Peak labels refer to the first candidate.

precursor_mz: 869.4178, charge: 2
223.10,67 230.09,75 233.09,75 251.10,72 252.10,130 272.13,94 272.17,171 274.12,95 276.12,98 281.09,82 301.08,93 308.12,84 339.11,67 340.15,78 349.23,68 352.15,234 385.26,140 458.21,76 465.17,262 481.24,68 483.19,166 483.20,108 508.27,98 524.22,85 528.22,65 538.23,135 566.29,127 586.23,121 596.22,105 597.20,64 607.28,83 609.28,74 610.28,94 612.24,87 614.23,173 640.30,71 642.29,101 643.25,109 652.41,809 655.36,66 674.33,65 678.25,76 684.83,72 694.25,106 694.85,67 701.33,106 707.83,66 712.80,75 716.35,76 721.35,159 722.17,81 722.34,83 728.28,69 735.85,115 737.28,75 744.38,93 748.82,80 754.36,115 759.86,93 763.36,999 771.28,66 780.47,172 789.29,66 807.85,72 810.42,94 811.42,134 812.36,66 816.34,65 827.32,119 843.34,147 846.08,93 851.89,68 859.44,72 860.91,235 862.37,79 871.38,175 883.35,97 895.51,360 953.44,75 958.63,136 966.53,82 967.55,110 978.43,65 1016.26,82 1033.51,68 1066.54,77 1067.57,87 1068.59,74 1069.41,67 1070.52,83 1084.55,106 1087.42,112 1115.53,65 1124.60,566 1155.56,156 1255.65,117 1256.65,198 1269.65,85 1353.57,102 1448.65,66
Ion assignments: {"223.10": "a2", "233.09": "b2-H2O", "251.10": "b2", "272.17": "y2", "352.15": "b3", "385.26": "y3", "465.17": "b4-H2O", "483.19": "b4", "586.23": "a5", "596.22": "b5-H2O", "614.23": "b5", "652.41": "y6", "684.83": "y13-H2O 2+", "735.85": "y14-NH3 2+", "744.38": "y14 2+", "780.47": "y7", "843.34": "b8", "860.91": "p-NH3 2+", "895.51": "y8", "966.53": "y9", "1067.57": "y10", "1069.41": "b10-NH3", "1124.60": "y11", "1255.65": "y12", "1353.57": "b13", "1448.65": "b14-H2O"}
Assignment: SYTMMGTADQPGLIPR [99%]
Modified residues: none
Mass error: -0.9 ppm
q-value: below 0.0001
Source protein: Kinesin-like protein KIF13B (KIF13B, Q9NQT8)
Residues: 110-125
Species: Homo sapiens
Order taken from the database: S1-Y2, P11-L13, P15-R16

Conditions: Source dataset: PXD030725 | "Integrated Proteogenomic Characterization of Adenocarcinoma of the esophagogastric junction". The origin of the sample is Homo sapiens. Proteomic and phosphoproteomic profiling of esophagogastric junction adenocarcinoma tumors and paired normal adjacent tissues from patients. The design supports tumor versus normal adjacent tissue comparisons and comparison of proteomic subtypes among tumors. Conditions of this sample: material: esophagogastric junction tissue. Enzymatic digestion was performed using trypsin. The instrument was autoflex.